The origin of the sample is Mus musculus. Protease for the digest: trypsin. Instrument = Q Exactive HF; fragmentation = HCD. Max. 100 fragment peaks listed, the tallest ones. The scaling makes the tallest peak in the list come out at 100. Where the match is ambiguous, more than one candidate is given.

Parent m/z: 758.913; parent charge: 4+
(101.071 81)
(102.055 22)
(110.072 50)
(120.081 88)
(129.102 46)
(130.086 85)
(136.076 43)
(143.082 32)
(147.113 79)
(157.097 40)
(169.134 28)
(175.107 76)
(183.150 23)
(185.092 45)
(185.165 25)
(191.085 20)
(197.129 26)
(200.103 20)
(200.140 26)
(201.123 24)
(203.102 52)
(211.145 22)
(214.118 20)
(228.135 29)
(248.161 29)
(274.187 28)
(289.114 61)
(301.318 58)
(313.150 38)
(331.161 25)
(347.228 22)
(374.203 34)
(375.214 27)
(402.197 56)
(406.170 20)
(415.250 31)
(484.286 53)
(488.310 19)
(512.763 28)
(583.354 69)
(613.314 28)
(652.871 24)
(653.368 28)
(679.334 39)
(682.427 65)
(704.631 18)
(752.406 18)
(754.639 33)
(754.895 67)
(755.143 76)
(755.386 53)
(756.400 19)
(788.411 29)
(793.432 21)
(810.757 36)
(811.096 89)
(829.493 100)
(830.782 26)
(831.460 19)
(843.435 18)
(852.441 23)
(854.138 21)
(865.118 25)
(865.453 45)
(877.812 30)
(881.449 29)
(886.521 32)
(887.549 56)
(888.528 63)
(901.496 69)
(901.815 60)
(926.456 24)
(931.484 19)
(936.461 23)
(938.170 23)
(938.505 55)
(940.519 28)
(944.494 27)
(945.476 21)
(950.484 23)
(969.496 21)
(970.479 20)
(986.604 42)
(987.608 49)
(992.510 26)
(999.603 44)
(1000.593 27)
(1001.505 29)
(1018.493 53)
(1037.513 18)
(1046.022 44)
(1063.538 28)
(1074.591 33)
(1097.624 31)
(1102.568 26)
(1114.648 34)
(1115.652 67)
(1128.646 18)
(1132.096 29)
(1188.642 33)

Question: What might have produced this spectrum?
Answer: TTQAAAIIDHERIALGNEEGLFVVHVTK (0.99)

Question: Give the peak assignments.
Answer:
- 101.071: imm(Q)
- 102.055: imm(E)
- 110.072: imm(H)
- 120.081: imm(F)
- 129.102: y1-18
- 130.086: y1-17
- 147.113: y1
- 175.107: a2
- 185.092: b2-18
- 203.102: b2
- 214.118: int(AAA)
- 248.161: y2
- 313.150: b3-18
- 331.161: b3
- 347.228: y3
- 374.203: a4
- 402.197: b4
- 415.250: y7^2
- 484.286: y4
- 583.354: y5
- 682.427: y6
- 754.639: parent-17^4
- 754.895: parent-17^4 isotope
- 755.143: parent-17^4 2nd isotope
- 829.493: y7
- 831.460: b16^2
- 854.138: y23^3
- 877.812: y24^3
- 901.496: y25^3
- 944.494: b18-17^2
- 999.603: y9
- 1037.513: b20-17^2
- 1046.022: b20^2
- 1074.591: y19^2
- 1102.568: b21^2
- 1128.646: y10
- 1132.096: y20^2
- 1188.642: y21^2